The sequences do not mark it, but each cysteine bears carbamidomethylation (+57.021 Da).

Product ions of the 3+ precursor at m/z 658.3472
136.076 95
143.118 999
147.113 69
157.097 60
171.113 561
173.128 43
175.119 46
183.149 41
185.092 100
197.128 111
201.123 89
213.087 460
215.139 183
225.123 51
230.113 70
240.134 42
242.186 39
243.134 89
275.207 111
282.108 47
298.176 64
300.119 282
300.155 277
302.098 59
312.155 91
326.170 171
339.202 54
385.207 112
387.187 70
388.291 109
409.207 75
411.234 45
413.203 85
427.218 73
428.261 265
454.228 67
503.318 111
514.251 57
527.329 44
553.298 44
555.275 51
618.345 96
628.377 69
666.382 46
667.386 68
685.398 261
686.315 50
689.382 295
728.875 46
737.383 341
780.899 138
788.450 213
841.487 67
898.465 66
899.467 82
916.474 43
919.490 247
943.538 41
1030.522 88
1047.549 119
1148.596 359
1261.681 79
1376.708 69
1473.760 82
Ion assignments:
mz,ion
147.113,y1
275.207,y2
388.291,y3
503.318,y4
618.345,y5
689.382,y6
788.450,y7
919.490,y8
1047.549,y9
1148.596,y10
1261.681,y11
1376.708,y12
1473.760,y13
737.383,y13++
780.899,y14++
171.113,b2
300.155,b3
1030.522,y9-NH3
728.875,y13-NH3++
143.118,a2
157.097,int. SP-CO
173.128,int. LS-CO
185.092,int. SP
197.128,int. IT-H2O
201.123,int. LS
213.087,int. PD
215.139,int. IT
225.123,int. LE-H2O
230.113,int. TQ
242.186,int. LK
243.134,int. LE
282.108,int. SPD-H2O
298.176,int. LSP
300.119,int. SPD
302.098,int. ADD
326.170,int. PDI
413.203,int. LSPD
427.218,int. ELSP
555.275,int. PDITQ
686.315,int. PDITQM
Leading candidate: GLELSPDITQMVADDLKK (confidence 99%)
Mods: none
Elemental formula: C85H145N21O30S
Backbone bonds with an ion: 16 of 17
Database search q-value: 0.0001
Protein match: Aspartokinase (Cthe_1375, A3DF78)
Order taken from the database: G1-L2
Likely also present: IPIQDVYSITGVGTVPVGR [z=3] - y1 175.119, y4 428.261, y5 527.329, y6 628.377, b6 666.382, y7 685.398, y9 841.487, b8 916.474

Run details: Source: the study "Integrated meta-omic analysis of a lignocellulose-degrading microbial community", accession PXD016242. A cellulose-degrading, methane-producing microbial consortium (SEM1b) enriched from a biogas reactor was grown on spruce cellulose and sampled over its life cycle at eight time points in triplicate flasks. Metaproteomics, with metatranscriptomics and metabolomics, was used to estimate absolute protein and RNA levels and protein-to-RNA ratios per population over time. Sample details: organism: SEM1b microbial consortium (Ruminiclostridium thermocellum, Coprothermobacter proteolyticus, Methanothermobacter thermautotrophicus and others); material: cells from culture; medium: spruce cellulose medium; time: 18 h. The enzyme used for digestion was trypsin. These are HCD spectra acquired on Q Exactive.